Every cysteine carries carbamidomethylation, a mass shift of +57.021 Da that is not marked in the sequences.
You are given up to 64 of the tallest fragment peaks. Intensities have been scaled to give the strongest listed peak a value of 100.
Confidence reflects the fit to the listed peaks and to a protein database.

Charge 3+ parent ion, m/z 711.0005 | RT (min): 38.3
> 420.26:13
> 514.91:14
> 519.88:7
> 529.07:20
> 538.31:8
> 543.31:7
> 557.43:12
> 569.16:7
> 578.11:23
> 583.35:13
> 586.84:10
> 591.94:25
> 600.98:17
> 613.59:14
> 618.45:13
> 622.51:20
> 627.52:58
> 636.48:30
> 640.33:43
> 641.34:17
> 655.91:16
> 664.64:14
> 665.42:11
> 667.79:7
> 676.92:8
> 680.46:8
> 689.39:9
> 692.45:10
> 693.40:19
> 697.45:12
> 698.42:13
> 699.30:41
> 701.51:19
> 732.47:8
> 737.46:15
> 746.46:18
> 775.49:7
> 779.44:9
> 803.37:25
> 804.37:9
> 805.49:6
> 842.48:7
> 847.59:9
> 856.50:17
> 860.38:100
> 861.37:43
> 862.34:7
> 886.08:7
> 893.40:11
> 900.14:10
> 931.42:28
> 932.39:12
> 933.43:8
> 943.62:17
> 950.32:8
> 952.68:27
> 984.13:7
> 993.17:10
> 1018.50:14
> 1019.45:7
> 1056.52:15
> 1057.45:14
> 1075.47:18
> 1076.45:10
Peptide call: VQSVHEVGGYGSAGYGYSWK
How sure: 0.99
Chemical formula: C97H135N25O30 | Precursor error: -0.5 ppm | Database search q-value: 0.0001 | Protein match: phenylalanine--tRNA ligase (CHLRE_09g389430v5, A8J168) | Taxon: Chlamydomonas reinhardtii
Interpreted peaks:
420.26	y3
583.35	y4
640.33	y5
803.37	y6
860.38	y7
931.42	y8
1018.50	y9
1075.47	y10
538.31	y10²⁺
676.92	y13²⁺
952.68	y18²⁺
680.46	b6
779.44	b7
893.40	b9
1056.52	b10
557.43	b11²⁺
600.98	b12²⁺
636.48	b13²⁺
746.46	b15²⁺
856.50	b17²⁺
993.17	b19²⁺
842.48	y7-H2O
667.79	y13-H2O²⁺
519.88	b10-H2O²⁺
591.94	b12-H2O²⁺
627.52	b13-H2O²⁺
655.91	b14-H2O²⁺
737.46	b15-H2O²⁺
900.14	b18²⁺ or y17-H2O²⁺
641.34	y5+i
804.37	y6+i
861.37	y7+i
932.39	y8+i
1019.45	y9+i
1076.45	y10+i

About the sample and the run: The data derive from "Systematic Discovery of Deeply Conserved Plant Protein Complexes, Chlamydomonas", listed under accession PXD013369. This sample is of Chlamydomonas reinhardtii origin. Co-fractionation mass spectrometry (CF-MS) of Chlamydomonas reinhardtii native protein extracts, used to find conserved plant protein complexes. Whole-organism extract of strain UTEX 90 was separated by size exclusion and by ion exchange chromatography. An attempted nuclear extract of the cell-wall-less strain UTEX 2337 was separated by size exclusion. Each fraction was analysed by LC-MS/MS. Sample conditions: run type: fraction series; material: whole cells; fraction: 50. The sample was digested using trypsin. Ion dissociation was performed by CID. Fragment tolerance: 0.5 m/z.